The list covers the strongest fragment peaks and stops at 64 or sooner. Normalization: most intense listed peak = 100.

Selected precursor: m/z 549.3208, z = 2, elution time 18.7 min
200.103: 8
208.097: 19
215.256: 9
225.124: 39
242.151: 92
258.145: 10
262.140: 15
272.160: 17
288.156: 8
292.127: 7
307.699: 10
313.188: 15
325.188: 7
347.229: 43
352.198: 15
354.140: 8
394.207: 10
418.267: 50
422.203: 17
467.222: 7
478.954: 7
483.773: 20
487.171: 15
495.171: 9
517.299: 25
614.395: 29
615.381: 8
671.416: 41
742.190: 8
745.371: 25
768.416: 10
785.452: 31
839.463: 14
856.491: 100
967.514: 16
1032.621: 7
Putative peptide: LQANGPVAK(lac)K
Estimated confidence: 0.70
Alternatives: LQANGPVAKK(lac) (0.05)
Peak annotations (best match):
200.103: 8 <internal QA>
208.097: 19 <?>
215.256: 9 <?>
225.124: 39 <b(2)-17>
242.151: 92 <b(2)>
258.145: 10 <?>
262.140: 15 <?>
272.160: 17 <internal AK(lac)>
288.156: 8 <?>
292.127: 7 <?>
307.699: 10 <y(5)^2>
313.188: 15 <b(3)>
325.188: 7 <internal GPVA>
347.229: 43 <y(2)>
352.198: 15 <?>
354.140: 8 <?>
394.207: 10 <?>
418.267: 50 <y(3)>
422.203: 17 <?>
467.222: 7 <b(5)-17>
478.954: 7 <?>
483.773: 20 <?>
487.171: 15 <?>
495.171: 9 <?>
517.299: 25 <?>
614.395: 29 <y(5)>
615.381: 8 <?>
671.416: 41 <y(6)>
742.190: 8 <?>
745.371: 25 <?>
768.416: 10 <?>
785.452: 31 <y(7)>
839.463: 14 <y(8)-17>
856.491: 100 <y(8)>
967.514: 16 <y(9)-17>
1032.621: 7 <?>

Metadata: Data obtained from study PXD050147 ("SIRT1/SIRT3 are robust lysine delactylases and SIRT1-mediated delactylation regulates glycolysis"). Organism of origin: Homo sapiens. The sample: strain: HepG2; material: cells; health: hepatoblastoma; genotype: SIRT1 knockout; extract: lysine lactylation peptide enrichment (pan anti-Kla). Proteins were digested with trypsin. Tandem mass spectra were obtained on Q Exactive HF by means of HCD fragmentation.